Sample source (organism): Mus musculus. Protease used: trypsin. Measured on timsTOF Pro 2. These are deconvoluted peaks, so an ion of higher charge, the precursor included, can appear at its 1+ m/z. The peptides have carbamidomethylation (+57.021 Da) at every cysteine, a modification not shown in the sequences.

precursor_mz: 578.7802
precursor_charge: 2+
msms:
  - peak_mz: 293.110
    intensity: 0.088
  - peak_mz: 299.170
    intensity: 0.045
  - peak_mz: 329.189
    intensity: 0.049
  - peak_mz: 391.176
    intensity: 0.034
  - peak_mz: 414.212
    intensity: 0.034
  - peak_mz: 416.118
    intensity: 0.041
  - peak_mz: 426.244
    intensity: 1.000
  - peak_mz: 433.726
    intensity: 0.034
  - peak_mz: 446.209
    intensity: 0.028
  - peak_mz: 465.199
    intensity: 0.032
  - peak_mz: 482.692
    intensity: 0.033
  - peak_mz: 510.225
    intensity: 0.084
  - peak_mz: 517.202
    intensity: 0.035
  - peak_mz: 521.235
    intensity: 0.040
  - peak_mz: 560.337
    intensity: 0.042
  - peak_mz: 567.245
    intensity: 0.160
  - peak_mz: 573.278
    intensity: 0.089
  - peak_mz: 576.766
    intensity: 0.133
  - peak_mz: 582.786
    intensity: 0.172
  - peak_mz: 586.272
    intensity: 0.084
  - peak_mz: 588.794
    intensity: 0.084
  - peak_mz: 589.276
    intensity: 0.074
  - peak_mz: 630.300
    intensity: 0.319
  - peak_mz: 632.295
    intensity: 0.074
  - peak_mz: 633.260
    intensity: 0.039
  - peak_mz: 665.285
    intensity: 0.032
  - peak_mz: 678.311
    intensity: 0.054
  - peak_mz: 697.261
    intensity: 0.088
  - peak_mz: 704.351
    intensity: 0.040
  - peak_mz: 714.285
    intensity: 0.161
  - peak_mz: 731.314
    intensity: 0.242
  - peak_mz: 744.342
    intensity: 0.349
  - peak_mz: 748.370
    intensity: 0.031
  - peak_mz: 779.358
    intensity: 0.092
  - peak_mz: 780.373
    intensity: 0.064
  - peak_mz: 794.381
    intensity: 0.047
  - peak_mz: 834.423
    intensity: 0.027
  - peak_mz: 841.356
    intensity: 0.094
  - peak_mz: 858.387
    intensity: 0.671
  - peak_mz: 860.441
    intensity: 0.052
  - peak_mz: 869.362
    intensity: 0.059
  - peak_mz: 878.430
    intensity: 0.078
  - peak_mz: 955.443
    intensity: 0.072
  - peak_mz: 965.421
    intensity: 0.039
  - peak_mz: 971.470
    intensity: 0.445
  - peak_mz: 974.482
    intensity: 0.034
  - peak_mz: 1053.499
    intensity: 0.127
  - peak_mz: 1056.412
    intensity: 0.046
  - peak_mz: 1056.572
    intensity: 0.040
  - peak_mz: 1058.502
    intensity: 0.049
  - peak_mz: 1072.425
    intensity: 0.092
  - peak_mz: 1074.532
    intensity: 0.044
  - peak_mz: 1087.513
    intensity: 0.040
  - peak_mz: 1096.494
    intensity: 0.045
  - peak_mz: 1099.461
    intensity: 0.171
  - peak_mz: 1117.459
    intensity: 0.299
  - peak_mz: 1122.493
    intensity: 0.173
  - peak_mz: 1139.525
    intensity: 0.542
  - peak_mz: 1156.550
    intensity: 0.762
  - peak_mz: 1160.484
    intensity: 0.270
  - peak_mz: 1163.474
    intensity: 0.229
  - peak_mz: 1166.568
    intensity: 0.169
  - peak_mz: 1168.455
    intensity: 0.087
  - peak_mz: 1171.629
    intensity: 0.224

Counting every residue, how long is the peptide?
Number of residues: 11.

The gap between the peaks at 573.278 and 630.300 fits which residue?
Gap of 57.022 observed, consistent with residue mass 57.021 for glycine (G).

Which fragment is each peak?
329.19: y3
426.24: y4
573.28: y5
630.30: y6
744.34: y7
858.39: y8
971.47: y9
299.17: b3
731.31: b7
794.38: y8-CH4SO
841.36: y8-NH3
510.23: b5-NH3
567.25: b6-NH3
714.29: b7-NH3
1156.55: precursor

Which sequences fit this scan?
ANINNGM(+15.99)PPGR
Certainty: 0.99
Other possibilities: -